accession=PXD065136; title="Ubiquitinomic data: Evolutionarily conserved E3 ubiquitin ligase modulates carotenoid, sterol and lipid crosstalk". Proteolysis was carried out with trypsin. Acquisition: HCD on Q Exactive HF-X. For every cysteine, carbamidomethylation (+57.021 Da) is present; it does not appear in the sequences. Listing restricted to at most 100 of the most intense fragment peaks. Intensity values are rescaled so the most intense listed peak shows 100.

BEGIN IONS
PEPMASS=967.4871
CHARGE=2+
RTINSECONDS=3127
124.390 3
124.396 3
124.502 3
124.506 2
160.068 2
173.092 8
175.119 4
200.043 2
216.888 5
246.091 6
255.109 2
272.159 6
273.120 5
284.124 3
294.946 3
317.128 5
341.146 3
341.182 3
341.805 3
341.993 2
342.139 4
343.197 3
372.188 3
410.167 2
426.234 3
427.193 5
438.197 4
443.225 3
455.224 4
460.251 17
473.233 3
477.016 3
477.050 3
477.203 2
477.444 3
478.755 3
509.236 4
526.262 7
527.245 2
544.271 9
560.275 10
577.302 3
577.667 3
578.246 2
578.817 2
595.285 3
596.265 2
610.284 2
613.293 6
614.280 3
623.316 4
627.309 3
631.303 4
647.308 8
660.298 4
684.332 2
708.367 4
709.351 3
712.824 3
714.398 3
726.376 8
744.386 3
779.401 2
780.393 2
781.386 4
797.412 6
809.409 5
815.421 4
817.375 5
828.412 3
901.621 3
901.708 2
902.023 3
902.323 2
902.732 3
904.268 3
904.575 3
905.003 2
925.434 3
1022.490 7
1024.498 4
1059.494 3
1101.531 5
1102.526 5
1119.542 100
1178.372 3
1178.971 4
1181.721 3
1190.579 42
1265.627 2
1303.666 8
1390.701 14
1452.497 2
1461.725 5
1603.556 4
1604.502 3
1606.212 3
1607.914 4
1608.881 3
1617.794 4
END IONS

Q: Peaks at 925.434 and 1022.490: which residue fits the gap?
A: The distance between the peaks is 97.056, which fits the residue mass of proline (P), 97.053.

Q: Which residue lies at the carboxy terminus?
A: That is arginine (R).

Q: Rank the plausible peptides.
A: TAVSNASIAPPGSSAYPSTR, probability 0.99

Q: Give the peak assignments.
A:
173.092,b2+
175.119,y1+
255.109,int SNA-H2O
272.159,b3+
273.120,int SNA
341.182,b4-H2O+
343.197,int ASIA
372.188,int AVSN
443.225,y4-NH3+
455.224,b5-H2O+
460.251,y4+
473.233,b5+
526.262,b6-H2O+
527.245,b6-NH3+
544.271,b6+
560.275,y11++
613.293,b7-H2O+
614.280,b7-NH3+
623.316,y5+
631.303,b7+
726.376,b8-H2O+
744.386,b8+
781.386,y7+
797.412,b9-H2O+
815.421,b9+
925.434,y9+
1022.490,y10+
1101.531,y11-H2O+
1102.526,y11-NH3+
1119.542,y11+
1190.579,y12+
1303.666,y13+
1390.701,y14+
1461.725,y15+

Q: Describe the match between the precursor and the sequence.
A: The m/z should be 967.4843 in theory, so the error is +2.9 ppm.

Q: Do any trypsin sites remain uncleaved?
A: Zero missed sites.